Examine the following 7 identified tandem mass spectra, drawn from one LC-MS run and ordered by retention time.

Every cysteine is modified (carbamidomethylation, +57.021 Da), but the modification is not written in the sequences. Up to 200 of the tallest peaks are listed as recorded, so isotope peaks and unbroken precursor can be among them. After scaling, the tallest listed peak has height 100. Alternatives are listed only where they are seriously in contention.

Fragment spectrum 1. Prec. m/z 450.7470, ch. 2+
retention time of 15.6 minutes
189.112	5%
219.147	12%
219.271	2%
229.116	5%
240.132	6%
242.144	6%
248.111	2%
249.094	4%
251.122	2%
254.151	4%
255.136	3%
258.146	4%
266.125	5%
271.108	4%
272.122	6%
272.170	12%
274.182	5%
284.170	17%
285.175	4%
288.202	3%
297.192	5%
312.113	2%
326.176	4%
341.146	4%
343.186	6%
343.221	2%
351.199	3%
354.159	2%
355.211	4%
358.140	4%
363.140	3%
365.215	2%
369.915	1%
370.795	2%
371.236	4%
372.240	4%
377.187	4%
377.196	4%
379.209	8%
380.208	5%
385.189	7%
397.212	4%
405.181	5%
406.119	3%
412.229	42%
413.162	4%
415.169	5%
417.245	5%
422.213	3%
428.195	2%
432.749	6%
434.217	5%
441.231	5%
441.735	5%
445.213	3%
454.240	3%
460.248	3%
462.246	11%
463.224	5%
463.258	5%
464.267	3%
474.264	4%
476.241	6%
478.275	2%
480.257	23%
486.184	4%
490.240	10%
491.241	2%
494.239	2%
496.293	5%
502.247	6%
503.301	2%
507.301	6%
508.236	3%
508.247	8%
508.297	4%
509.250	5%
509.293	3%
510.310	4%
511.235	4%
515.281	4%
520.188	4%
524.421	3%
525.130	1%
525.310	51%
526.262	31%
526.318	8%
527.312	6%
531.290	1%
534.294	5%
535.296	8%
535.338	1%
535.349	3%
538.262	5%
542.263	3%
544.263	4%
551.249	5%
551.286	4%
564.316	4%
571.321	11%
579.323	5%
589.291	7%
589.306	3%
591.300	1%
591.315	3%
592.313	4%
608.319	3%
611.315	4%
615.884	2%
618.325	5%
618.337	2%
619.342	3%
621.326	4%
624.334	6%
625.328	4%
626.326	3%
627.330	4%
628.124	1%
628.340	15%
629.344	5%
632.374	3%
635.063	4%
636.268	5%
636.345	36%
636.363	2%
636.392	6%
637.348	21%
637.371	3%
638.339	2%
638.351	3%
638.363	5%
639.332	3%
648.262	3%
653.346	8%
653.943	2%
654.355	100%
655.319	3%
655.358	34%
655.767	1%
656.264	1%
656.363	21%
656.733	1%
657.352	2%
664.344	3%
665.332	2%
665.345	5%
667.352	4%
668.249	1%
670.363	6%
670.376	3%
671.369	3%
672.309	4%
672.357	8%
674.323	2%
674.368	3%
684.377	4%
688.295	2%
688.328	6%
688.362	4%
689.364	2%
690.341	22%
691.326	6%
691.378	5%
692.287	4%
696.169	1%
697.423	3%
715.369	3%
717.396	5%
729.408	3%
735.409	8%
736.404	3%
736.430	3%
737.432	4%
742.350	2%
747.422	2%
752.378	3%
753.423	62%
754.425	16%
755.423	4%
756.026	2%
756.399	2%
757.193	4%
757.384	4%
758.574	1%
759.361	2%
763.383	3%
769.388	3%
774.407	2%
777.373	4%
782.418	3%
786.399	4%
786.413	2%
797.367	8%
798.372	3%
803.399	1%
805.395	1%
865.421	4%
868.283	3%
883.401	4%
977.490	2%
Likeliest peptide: FVEIGAHK (prob. 0.99)
Labelled peaks: a2 = 219.147, internal GAH = 266.125, y2 = 284.170, y2 13C = 285.175, y3 = 355.211, internal IGAH = 379.209, y4 = 412.229, y5 = 525.310, y5 13C = 526.318, y6-H2O = 636.345, y6-H2O 13C = 637.348, y6-H2O 13C2 = 638.351, y6 = 654.355, y6 13C = 655.358, y6 13C2 = 656.363, y7-H2O = 735.409, y7 = 753.423, y7 13C = 754.425, y7 13C2 = 755.423

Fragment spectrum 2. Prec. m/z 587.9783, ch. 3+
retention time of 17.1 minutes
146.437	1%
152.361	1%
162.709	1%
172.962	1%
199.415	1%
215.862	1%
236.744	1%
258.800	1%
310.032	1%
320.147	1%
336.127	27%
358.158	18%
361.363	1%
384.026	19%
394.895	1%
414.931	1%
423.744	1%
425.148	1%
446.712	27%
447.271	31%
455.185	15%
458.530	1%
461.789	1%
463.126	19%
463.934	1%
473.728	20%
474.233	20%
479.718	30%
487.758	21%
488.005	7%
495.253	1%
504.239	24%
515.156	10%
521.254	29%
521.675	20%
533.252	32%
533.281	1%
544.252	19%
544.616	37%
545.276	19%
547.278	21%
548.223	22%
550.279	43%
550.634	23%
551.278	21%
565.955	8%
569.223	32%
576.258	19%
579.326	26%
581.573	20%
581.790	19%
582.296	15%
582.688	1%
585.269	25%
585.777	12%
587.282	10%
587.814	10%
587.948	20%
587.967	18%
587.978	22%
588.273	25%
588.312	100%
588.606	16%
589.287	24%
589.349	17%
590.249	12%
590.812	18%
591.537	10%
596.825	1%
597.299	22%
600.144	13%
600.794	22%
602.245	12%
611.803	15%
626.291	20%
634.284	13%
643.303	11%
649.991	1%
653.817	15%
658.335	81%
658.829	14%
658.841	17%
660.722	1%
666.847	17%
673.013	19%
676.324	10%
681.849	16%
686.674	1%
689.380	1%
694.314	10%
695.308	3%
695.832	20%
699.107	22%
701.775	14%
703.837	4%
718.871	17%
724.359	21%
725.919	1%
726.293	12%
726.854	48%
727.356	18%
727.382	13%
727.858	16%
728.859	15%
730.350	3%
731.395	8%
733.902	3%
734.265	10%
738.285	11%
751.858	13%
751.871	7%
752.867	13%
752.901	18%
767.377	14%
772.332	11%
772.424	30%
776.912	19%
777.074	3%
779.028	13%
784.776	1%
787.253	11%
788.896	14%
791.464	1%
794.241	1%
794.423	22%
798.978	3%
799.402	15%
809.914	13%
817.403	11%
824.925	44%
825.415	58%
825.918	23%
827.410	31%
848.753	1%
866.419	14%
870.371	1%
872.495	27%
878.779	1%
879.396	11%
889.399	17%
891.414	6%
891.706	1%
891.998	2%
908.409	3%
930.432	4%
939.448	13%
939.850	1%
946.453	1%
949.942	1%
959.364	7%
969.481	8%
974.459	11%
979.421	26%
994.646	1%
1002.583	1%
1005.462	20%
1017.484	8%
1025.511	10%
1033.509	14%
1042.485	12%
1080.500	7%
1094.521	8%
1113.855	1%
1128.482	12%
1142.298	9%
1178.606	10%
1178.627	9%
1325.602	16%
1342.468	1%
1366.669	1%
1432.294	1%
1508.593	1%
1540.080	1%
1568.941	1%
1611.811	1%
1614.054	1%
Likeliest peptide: LPVHHFCTQRPEIK (prob. 0.90)
Labelled peaks: b4 = 447.271, precursor+++ = 587.978, y10++ = 658.335, y10++ 13C = 658.841, y11++ = 726.854, y11++ 13C = 727.356, y11++ 13C2 = 727.858, b6 = 731.395, b12++ = 751.871, y12-H2O++ = 767.377, b13-H2O++ = 799.402, y13++ = 824.925, b7 = 891.414, b8-H2O = 974.459, y9 = 1178.606

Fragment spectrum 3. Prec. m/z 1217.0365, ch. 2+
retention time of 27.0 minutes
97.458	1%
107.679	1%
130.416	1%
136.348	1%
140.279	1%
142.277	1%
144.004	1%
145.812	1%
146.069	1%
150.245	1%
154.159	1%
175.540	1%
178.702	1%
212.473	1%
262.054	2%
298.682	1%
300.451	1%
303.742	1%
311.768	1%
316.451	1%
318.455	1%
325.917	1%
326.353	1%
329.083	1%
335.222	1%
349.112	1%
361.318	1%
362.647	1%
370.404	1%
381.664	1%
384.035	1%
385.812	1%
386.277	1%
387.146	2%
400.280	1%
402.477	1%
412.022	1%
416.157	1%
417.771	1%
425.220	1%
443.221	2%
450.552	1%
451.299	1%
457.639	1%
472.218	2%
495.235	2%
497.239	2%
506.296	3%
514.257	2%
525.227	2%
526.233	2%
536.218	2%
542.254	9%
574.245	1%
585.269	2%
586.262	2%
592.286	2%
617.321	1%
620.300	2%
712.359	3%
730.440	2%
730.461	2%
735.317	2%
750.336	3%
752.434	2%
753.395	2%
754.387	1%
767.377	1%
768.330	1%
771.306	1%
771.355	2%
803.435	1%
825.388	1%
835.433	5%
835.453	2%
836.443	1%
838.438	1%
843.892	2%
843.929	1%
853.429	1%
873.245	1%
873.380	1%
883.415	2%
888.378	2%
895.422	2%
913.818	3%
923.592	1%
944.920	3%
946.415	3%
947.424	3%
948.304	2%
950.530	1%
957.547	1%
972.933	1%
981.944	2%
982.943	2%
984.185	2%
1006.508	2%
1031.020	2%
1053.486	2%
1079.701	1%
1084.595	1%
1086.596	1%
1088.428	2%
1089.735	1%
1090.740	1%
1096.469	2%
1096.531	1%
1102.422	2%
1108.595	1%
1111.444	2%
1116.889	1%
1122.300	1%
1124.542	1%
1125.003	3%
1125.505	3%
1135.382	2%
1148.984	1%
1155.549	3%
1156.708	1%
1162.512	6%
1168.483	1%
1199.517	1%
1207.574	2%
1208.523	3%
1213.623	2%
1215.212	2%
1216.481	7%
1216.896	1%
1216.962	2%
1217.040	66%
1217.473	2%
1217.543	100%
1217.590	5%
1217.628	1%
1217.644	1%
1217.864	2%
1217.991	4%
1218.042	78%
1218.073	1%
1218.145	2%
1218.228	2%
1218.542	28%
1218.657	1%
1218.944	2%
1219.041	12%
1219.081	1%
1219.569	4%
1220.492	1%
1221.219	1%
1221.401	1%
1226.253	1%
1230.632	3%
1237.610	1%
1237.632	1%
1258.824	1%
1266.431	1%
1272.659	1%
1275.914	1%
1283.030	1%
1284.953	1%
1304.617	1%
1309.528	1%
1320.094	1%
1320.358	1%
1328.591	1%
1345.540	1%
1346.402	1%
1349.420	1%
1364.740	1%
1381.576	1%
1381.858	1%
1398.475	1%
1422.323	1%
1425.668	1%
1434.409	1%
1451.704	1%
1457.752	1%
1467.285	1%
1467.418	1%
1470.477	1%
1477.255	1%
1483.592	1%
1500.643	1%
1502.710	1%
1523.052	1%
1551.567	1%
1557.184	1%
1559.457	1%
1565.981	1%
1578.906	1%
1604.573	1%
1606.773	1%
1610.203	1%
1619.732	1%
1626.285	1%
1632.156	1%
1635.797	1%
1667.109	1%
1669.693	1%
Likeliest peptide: NAGDLAPAGGAASASTDEAADAESGTR (prob. 0.90)
Labelled peaks: a6 = 514.257, b6-NH3 = 525.227, b6 = 542.254, y6 = 620.300, y7 = 735.317, b9-NH3 = 750.336, b9 = 767.377, b11 = 895.422, y21++ = 946.415, y22-H2O++ = 972.933, y22++ = 981.944, b13 = 1053.486, a14 = 1096.531, b14 = 1124.542, precursor-NH3++ = 1208.523, precursor++ = 1217.040, precursor++ 13C = 1217.543, y13 = 1309.528

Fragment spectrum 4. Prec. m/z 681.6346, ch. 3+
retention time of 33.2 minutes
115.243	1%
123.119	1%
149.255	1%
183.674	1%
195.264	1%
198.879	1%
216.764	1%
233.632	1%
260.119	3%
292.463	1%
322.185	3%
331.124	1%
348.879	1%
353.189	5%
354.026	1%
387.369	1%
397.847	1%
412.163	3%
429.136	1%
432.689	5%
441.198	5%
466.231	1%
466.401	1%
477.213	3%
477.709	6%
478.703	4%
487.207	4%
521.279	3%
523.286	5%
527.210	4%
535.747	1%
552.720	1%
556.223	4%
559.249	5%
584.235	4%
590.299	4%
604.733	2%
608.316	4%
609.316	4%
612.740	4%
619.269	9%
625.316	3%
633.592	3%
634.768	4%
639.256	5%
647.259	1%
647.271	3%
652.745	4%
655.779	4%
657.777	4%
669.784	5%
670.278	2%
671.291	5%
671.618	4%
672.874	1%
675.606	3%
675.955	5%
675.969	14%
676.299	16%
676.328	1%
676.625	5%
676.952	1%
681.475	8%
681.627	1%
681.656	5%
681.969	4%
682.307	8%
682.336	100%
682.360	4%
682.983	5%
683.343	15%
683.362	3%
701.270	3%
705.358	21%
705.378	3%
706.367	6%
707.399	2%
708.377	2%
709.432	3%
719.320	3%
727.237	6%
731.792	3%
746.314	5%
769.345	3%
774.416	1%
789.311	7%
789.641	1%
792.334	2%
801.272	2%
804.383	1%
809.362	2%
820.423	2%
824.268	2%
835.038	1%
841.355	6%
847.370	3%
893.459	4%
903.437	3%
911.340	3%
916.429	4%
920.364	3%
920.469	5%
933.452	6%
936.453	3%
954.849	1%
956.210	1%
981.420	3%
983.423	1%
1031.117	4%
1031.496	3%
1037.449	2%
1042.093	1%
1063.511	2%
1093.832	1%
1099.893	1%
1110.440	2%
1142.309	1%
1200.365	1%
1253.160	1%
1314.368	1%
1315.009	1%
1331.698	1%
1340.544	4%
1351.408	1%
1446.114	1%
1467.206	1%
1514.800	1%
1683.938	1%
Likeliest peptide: GNWHHYWENNPSAGAFR (prob. 0.90)
Labelled peaks: y2 = 322.185, y7++ = 353.189, internal HYW = 487.207, y5 = 521.279, y6-H2O = 590.299, y6 = 608.316, b9++ = 612.740, b10++ = 669.784, precursor-NH3+++ = 675.969, precursor-NH3+++ 13C = 676.299, y7 = 705.358, y7 13C = 706.367, y9-NH3 = 916.429, y9 = 933.452, b7 = 981.420, b8 = 1110.440

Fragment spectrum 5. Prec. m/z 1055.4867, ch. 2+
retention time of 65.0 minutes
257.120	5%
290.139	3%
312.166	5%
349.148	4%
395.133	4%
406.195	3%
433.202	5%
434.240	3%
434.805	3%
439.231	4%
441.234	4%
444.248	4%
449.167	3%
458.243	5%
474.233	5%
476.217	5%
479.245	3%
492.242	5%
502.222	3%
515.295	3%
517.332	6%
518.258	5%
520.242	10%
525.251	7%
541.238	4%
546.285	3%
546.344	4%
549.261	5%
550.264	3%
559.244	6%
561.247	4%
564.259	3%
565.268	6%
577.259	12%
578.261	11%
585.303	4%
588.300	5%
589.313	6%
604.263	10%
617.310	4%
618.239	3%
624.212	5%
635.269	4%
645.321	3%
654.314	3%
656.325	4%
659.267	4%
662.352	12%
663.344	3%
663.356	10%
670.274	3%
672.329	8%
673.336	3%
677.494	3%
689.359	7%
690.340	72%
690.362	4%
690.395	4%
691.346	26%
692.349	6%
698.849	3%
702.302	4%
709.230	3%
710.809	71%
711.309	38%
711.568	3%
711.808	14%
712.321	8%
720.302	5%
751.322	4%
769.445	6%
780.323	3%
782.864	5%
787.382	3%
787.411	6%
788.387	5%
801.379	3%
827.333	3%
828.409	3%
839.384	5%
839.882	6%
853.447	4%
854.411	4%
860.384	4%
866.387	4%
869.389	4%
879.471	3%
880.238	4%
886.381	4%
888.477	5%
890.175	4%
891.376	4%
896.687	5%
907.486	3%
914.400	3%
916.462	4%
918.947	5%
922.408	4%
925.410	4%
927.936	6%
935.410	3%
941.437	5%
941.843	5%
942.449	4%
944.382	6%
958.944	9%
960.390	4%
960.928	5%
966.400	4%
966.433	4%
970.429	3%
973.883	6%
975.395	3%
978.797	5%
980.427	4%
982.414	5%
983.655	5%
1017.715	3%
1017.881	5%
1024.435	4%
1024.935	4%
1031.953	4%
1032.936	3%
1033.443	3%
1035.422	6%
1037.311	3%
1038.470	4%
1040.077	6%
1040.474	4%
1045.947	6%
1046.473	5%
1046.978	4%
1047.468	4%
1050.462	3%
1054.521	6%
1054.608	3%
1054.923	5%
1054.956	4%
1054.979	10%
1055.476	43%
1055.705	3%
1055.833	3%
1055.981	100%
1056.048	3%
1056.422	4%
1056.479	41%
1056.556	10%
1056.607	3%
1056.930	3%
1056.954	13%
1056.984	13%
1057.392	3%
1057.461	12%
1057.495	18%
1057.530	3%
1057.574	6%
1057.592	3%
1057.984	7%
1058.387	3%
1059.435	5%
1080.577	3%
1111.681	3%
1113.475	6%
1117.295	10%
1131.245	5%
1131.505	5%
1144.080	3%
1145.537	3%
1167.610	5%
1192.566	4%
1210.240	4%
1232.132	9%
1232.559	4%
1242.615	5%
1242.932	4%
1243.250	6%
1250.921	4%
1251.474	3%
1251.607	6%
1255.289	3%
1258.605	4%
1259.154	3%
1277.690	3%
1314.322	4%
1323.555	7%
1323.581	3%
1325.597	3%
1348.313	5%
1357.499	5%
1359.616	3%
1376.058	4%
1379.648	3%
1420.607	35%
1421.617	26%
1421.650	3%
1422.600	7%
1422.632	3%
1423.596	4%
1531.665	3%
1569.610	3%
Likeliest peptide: LDFGSGLPPMESQFQGEDR (prob. 0.99)
Labelled peaks: internal FGSG = 349.148, b4 = 433.202, y4 = 476.217, a5 = 492.242, b5-H2O = 502.222, b5 = 520.242, a6 = 549.261, a6 13C = 550.264, b6-H2O = 559.244, b6 = 577.259, y5 = 604.263, a7 = 662.352, a7 13C = 663.356, b7-H2O = 672.329, b7-H2O 13C = 673.336, b7 = 690.340, b7 13C = 691.346, b7 13C2 = 692.349, y12-NH3++ = 702.302, y12++ = 710.809, y12++ 13C = 711.309, y12++ 13C2 = 711.808, internal PMESQF = 720.302, y6 = 751.322, b8 = 787.411, y15++ = 839.384, y15++ 13C = 839.882, y17++ = 941.437, y8 = 966.433, precursor-H2O++ = 1046.473, precursor-H2O++ 13C = 1046.978, precursor++ = 1055.476, precursor++ 13C = 1055.981, precursor++ 13C2 = 1056.479, y11 = 1323.555, b13 = 1359.616, y12 = 1420.607, y12 13C = 1421.617, y12 13C2 = 1422.632

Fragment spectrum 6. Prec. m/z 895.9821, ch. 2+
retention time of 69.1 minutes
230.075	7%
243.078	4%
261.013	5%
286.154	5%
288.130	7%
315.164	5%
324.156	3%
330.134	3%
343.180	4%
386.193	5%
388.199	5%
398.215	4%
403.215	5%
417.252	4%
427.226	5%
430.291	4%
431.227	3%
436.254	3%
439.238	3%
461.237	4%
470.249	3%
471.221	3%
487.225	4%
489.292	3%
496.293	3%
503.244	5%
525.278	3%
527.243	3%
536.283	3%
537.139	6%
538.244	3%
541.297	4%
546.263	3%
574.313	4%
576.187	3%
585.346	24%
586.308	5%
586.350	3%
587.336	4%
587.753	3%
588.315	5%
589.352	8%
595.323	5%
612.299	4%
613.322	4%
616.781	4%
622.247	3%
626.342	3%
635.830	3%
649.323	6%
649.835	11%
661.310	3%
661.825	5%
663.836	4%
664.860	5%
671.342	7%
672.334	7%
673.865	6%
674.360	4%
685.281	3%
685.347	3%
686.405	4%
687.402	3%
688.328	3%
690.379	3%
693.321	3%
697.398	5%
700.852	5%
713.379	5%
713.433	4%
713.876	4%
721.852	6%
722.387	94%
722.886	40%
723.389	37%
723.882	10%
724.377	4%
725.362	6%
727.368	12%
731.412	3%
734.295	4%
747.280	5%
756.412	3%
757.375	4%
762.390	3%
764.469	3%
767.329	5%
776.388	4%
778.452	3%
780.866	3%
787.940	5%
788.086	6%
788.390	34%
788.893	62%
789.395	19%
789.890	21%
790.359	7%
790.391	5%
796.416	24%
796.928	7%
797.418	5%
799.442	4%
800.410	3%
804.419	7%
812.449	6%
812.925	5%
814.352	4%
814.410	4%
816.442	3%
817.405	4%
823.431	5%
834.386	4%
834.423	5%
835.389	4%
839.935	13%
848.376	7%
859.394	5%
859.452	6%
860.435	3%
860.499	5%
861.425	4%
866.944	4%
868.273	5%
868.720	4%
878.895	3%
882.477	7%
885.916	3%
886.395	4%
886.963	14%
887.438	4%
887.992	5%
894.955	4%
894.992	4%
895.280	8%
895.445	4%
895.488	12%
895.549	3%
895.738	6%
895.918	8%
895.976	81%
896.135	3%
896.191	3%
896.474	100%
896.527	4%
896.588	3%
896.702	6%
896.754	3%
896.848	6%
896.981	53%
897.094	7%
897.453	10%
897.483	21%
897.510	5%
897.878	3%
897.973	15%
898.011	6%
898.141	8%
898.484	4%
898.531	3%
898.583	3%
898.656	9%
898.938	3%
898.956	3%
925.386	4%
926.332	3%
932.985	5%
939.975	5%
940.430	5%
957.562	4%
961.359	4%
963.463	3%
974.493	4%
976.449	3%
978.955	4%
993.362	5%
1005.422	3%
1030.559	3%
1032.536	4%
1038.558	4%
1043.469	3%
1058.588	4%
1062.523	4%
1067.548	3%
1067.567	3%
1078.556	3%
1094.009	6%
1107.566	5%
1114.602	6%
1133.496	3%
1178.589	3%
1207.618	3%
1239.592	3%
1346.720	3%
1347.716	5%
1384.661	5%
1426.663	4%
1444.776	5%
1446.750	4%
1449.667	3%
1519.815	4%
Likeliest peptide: ISFPPEYPFKPPMIK (prob. 0.98)
Labelled peaks: internal PPE = 324.156, b4-H2O = 427.226, internal PPMI = 439.238, y5 = 585.346, y5 13C = 586.350, y11-H2O++ = 664.860, b6 = 671.342, y11++ = 673.865, y11++ 13C = 674.360, y12-H2O++ = 713.379, y6 = 713.433, y12-H2O++ 13C = 713.876, y12++ = 722.387, y12++ 13C = 722.886, y12++ 13C2 = 723.389, b13-H2O++ = 757.375, internal PEYPFK = 762.390, b14-NH3++ = 814.410, y7 = 860.499, precursor-H2O++ = 886.963, y8 = 957.562, y11 = 1346.720, y11 13C = 1347.716

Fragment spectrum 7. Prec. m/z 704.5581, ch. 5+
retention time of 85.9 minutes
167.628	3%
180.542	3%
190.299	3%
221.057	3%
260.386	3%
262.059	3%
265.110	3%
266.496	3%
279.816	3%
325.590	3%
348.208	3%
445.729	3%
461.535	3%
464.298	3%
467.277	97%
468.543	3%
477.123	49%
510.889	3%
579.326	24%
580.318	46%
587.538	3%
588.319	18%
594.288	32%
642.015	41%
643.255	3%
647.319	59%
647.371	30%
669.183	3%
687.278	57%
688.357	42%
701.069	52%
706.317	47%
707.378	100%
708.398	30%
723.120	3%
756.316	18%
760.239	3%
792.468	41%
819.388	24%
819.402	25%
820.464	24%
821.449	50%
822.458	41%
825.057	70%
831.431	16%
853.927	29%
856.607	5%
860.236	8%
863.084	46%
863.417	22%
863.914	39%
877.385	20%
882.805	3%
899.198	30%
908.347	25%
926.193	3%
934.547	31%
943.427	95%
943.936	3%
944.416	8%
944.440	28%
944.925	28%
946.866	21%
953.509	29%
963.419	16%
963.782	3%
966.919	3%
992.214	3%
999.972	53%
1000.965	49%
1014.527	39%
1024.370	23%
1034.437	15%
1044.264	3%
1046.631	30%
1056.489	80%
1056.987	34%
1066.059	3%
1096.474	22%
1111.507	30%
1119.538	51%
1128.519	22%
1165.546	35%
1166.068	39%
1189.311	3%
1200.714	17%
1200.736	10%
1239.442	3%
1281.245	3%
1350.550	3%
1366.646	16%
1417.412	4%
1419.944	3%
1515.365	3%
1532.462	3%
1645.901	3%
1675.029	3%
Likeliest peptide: HSIGLAQLLLFAQQICEGMAYLHAQHYIHR (prob. 0.90)
Labelled peaks: b9++ = 467.277, b6 = 579.326, y4 = 588.319, b7 = 707.378, a8 = 792.468, b8 = 820.464, y20+++ = 825.057, y15++ = 943.427, y15++ 13C = 943.936, y16++ = 999.972, b10 = 1046.631

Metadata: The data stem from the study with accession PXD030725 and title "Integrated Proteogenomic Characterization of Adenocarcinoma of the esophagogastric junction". Sample: Homo sapiens. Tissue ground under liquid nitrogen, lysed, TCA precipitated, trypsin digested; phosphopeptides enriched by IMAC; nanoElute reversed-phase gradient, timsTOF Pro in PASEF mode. Sample details: material: esophagogastric junction tissue. Proteolysis: trypsin.